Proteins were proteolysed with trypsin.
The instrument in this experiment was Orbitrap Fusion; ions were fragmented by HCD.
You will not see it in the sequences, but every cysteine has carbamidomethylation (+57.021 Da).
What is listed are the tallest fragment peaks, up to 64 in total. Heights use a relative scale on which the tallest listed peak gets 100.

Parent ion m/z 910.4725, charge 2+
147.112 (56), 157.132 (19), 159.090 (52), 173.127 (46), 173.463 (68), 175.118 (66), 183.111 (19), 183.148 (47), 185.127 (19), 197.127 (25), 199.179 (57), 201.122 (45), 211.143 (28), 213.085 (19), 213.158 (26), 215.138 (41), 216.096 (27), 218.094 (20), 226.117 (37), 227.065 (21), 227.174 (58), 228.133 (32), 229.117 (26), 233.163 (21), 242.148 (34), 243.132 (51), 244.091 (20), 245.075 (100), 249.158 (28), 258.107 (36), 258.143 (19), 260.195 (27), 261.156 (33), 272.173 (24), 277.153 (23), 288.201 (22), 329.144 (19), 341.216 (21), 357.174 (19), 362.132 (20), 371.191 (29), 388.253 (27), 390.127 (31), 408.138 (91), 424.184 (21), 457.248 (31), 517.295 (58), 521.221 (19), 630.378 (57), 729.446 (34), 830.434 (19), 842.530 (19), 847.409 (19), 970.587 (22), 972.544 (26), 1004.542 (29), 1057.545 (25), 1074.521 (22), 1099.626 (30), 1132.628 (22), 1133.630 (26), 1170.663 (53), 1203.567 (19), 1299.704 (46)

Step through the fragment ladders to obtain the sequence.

Precursor m/z 910.4725 at 2+ works out to 1818.930 Da neutral mass.

y fragments, read from the C-terminus, starting with one water and one proton (19.018):
y1 147.112: +128.094 = K
y2 260.195: +113.083 = L/I
y3 388.253: +128.058 = Q
y4 517.295: +129.042 = E
y5 630.378: +113.083 = L/I
y6 729.446: +99.068 = V
y7 842.530: +113.084 = L/I
y8 970.587: +128.057 = Q
y9 1099.626: +129.039 = E
y10 1170.663: +71.037 = A
y11 1299.704: +129.041 = E
MH+ - last y ion: 520.23 = an unresolved gap

b ions: N-terminus first, starting mass one proton (1.007):
b2 245.075: +244.068 = a gap that may be D + E (this step gives no order)
b3 408.138: +163.063 = Y
b4 521.221: +113.083 = L/I

The steps fix [244.068]YLEAEQLVLEQLK, where a mass stands for residues that they leave open. Mass does not tell L from I, so L stands for either.

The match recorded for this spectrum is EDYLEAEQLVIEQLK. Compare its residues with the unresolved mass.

ED weighs 244.070, for the gap of 244.068.
The whole peptide comes to 1818.925 Da, against 1818.930 measured.

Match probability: 0.99
Identified fragments:
147.112 y1
260.195 y2
388.253 y3
517.295 y4
630.378 y5
729.446 y6
842.530 y7
970.587 y8
1099.626 y9
1170.663 y10
1299.704 y11
245.075 b2
408.138 b3
521.221 b4
227.065 b2-H2O
390.127 b3-H2O
329.144 internal-AEQ
341.216 internal-QLV
371.191 internal-EQL